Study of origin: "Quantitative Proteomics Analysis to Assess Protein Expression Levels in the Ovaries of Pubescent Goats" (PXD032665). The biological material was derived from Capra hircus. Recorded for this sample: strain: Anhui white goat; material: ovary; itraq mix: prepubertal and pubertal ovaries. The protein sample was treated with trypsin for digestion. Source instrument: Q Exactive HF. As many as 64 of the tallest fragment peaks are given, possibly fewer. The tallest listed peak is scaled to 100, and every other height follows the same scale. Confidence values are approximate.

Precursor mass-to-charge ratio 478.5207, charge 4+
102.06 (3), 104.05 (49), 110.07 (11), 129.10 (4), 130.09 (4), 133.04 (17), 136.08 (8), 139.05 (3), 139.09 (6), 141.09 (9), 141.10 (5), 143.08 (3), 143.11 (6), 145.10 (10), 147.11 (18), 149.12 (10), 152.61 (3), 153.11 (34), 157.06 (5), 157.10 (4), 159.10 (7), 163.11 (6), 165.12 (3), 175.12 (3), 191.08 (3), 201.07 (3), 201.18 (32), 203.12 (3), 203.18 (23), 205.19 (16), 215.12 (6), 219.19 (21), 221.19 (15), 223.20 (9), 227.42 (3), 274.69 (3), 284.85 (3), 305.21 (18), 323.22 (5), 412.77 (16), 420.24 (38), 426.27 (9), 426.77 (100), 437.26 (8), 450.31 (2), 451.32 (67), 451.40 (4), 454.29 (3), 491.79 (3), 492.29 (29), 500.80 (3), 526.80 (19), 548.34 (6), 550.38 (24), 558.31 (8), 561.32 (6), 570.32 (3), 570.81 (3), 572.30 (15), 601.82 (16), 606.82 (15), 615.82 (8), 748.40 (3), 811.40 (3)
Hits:
1. [iTRAQ8plex]-DK[iTRAQ8plex]MC[Carbamidomethyl]SMVK[iTRAQ8plex], very strong
PTMs: an iTRAQ 8-plex tag on the N-terminus, an iTRAQ 8-plex tag on K2, carbamidomethylation on C4 and an iTRAQ 8-plex tag on K8; Elemental formula: C60[13C]21H143N20[15N]3O22S3; Theoretical neutral mass: 1910.0556 Da; Precursor error: -1.0 ppm; Share of listed intensity explained: 48%; Cleavages seen: 7 of 7; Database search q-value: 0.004; Neutral mass: 1910.054 Da
Annotation: 426.77 = b2++; 451.32 = y1; 104.05 = imm(M); 420.24 = b1; 492.29 = b3++; 550.38 = y2; 305.21 = cleaved tag; 133.04 = imm(C(cam)); 572.30 = b4++; 606.82 = b5-H2O++; 615.82 = b5++; 811.40 = int K[iTRAQ8plex]MC[Carbamidomethyl]S